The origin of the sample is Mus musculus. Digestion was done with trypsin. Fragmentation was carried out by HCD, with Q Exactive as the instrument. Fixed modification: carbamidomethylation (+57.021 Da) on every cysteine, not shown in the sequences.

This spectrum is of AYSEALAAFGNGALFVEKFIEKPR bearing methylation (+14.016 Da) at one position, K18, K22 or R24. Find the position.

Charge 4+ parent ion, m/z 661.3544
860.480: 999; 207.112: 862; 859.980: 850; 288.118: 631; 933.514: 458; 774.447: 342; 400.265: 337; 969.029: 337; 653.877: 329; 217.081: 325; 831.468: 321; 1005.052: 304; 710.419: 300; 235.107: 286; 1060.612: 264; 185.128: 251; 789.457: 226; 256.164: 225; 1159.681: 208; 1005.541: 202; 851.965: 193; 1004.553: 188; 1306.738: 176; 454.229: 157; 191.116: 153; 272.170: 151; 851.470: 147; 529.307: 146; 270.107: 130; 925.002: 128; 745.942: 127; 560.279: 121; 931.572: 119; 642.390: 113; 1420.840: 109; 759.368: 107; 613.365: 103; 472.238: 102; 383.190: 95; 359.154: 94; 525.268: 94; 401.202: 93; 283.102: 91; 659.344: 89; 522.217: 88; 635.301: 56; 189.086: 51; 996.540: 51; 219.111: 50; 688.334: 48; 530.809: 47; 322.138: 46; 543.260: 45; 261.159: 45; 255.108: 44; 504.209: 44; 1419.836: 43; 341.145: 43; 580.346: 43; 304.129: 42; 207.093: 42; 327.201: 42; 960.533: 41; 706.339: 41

Judged by y3+ at 400.265, y4+ at 529.307 and y6+ at 789.457, the fit is to K18 and not to K22. The ion evidence from y3+ at 400.265, y4+ at 529.307 and y6+ at 789.457 matches a modified K18 and not a modification on R24. The site of modification is K18; the peptide is AYSEALAAFGNGALFVEK[Methyl]FIEKPR.

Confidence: fairly high
Peak annotations: y2+ at 272.170; y3+ at 400.265; y4+ at 529.307; y5+ at 642.390; y6+ at 789.457; y7+ at 931.572; y8+ at 1060.612; y8++ at 530.809; y9+ at 1159.681; y9++ at 580.346; y10+ at 1306.738; y10++ at 653.877; y11+ at 1419.836; y11++ at 710.419; y12++ at 745.942; y13++ at 774.447; y14++ at 831.468; y15++ at 859.980; y16++ at 933.514; y17++ at 969.029; y18++ at 1004.553; b2+ at 235.107; b3+ at 322.138; b5+ at 522.217; b6+ at 635.301; b7+ at 706.339; y15-NH3++ at 851.470; y16-NH3++ at 925.002; b3-H2O+ at 304.129; b5-H2O+ at 504.209; b7-H2O+ at 688.334; b8-H2O+ at 759.368; a2+ at 207.112; int. AL at 185.128; int. SE-CO at 189.086; int. AF-CO at 191.116; int. SE at 217.081; int. AF at 219.111; int. ALA at 256.164; int. LF at 261.159; int. SEA-H2O at 270.107; int. SEA at 288.118; int. ALAA at 327.201; int. SEAL at 401.202; y15-NH3++ iso1 at 851.965; y15++ iso1 at 860.480; y18++ iso1 at 1005.052